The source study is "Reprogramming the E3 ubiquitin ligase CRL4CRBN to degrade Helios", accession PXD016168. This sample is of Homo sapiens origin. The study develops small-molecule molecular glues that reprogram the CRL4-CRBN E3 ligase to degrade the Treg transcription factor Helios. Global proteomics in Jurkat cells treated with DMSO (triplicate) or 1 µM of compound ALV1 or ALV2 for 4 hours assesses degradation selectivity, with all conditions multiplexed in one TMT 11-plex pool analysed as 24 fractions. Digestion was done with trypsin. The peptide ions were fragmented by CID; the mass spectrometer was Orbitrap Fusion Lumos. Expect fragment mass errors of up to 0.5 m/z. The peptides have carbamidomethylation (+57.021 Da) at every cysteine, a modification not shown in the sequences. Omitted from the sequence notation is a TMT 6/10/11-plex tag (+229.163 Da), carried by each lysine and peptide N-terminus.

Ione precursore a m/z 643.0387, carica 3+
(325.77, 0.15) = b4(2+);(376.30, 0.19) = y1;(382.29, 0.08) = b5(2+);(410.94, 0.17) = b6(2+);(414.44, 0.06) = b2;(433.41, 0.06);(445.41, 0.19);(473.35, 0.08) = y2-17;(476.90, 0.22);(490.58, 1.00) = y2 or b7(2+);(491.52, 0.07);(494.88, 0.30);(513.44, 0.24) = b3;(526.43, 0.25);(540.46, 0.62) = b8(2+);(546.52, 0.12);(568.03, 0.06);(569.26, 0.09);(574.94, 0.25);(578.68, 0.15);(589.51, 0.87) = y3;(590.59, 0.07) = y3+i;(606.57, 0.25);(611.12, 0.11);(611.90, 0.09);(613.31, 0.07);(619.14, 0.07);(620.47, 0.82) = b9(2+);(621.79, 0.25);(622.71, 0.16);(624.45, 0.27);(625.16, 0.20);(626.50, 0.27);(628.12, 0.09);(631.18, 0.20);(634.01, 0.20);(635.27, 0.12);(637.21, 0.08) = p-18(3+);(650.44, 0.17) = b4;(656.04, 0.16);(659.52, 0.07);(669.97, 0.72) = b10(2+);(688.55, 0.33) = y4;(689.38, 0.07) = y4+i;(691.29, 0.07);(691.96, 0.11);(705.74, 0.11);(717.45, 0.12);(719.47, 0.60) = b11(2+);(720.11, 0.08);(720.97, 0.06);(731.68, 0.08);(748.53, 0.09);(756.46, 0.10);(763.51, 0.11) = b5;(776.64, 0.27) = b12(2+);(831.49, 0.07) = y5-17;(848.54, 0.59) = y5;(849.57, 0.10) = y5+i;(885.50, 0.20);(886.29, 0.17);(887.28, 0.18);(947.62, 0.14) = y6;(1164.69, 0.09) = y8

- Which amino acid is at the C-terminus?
  K (lysine).

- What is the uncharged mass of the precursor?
  Taking the proton mass 1.00728 off the m/z and then multiplying by 3 gives 1926.094 Da.

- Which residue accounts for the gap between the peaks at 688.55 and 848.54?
  For a gap of 159.99, the match is cysteine (C) with carbamidomethylation, with residue mass 160.03.

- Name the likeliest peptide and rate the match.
  ALVHLGCVCVVNK (prob. 99%)